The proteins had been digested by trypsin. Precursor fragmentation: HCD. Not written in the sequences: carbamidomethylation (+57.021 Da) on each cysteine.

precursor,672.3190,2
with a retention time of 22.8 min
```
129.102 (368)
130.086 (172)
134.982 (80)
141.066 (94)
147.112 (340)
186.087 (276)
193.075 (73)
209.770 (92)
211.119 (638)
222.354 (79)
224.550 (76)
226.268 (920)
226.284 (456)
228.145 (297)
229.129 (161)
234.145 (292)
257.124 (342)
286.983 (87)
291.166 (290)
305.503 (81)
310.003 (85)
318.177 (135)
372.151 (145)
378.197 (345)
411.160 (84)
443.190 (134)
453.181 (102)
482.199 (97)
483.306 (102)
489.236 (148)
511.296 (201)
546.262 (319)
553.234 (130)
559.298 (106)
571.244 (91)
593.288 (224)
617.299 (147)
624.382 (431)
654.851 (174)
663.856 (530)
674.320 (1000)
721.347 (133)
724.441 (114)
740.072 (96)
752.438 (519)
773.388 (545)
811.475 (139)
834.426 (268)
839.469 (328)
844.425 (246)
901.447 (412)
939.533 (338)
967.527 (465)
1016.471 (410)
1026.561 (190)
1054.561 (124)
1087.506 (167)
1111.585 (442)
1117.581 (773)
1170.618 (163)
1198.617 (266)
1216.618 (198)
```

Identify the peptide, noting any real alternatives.
AGGAADGAVGAGGGGGGGK
Conf.: 99%
Other possibilities: none in contention

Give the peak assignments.
y1-18	129.102
y1-17	130.086
y1	147.112
b3	186.087
a4	229.129
b4	257.124
y4	318.177
b6	443.190
b7-18	482.199
y7	489.236
y8	546.262
b8-18	553.234
b8	571.244
y9	617.299
y10	674.320
y11	773.388
y12	844.425
y13	901.447
y14	1016.471
y15	1087.506

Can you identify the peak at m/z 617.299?
m/z 617.299 is due to y9, that is, the last 9 residues (AGGGGGGGK), charge 1+.